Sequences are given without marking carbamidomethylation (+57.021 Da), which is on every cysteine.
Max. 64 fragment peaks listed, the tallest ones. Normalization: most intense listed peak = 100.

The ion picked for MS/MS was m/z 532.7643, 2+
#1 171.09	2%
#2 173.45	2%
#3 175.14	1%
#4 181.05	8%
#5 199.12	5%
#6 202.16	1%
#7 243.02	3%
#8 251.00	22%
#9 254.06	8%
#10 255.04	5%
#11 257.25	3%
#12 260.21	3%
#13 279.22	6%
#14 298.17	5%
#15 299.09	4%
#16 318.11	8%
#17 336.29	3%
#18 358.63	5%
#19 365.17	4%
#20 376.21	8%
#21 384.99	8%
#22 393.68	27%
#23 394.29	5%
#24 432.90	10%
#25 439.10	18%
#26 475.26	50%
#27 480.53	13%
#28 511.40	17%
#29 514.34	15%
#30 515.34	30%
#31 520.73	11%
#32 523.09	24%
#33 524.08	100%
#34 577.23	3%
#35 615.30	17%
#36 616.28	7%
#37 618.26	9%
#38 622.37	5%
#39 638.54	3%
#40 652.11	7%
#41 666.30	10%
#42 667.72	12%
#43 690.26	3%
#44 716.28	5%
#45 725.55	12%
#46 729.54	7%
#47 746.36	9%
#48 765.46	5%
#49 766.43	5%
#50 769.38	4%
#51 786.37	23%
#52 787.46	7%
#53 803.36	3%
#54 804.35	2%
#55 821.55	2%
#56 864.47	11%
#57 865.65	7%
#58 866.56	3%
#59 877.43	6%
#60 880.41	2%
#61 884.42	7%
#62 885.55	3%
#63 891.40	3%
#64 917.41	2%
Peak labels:
p-H2O^2 524.08
y_8^2 475.26
y_7^2 393.68
y_7 786.37
a_2 251.00
y_4-NH3 511.40
y_5 615.30
y_1 181.05
y_7 M+1 787.46
b_8 884.42
b_2 279.22
y_7-NH3 769.38
b_8 M+1 885.55
Best hit: DYGNSPLHR[+6.0201]
Conf.: 99%
Modifications: a heavy SILAC label on R9 | Molecular formula: C39[13C]6H67N15O15 | Precursor error: -0.2 ppm | Explained intensity: 46% | Bond coverage: 4 of 8 | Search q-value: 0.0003 | Species: Homo sapiens

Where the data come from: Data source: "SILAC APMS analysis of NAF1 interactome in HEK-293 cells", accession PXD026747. The sample originates from Homo sapiens. Sample conditions: strain: Flp-In T-REx 293; material: cells; time: 3 h induction. Proteins were subjected to digestion with trypsin. Instrument used: LTQ Orbitrap Elite. The fragment scans are low resolution (about ±0.5 m/z).